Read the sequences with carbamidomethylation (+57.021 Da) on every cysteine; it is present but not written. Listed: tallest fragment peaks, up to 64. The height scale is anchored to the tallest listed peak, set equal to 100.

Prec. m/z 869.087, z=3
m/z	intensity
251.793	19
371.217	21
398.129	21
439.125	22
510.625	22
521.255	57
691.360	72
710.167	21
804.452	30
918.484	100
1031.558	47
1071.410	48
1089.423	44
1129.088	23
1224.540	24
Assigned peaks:
- 521.255: y5
- 691.360: y6
- 804.452: y7
- 918.484: y8
- 1031.558: y9
- 1089.423: b9
- 398.129: b4-H2O
- 1071.410: b9-H2O
Plausible peptides: {"EGNDLYHEMIESGVINLK(ac)DATSK": "fairly confident"}
PTMs: acetylation on K18; Share of listed intensity explained: 73%; Cleavages seen: 6 of 22; From protein: ATP synthase F(1) complex subunit beta, mitochondrial (ATP5F1B, P06576); Location: 242-264; Neutral mass: 2604.239 Da

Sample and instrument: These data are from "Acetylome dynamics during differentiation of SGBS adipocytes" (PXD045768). Organism(s): Homo sapiens. Sample conditions: strain: SGBS; material: differentiating adipocytes (cells); treatment: adipogenic differentiation; extract: acetyl-lysine immunoaffinity enriched peptides. Enzymatic digestion was performed using trypsin. MS instrument: Q Exactive HF.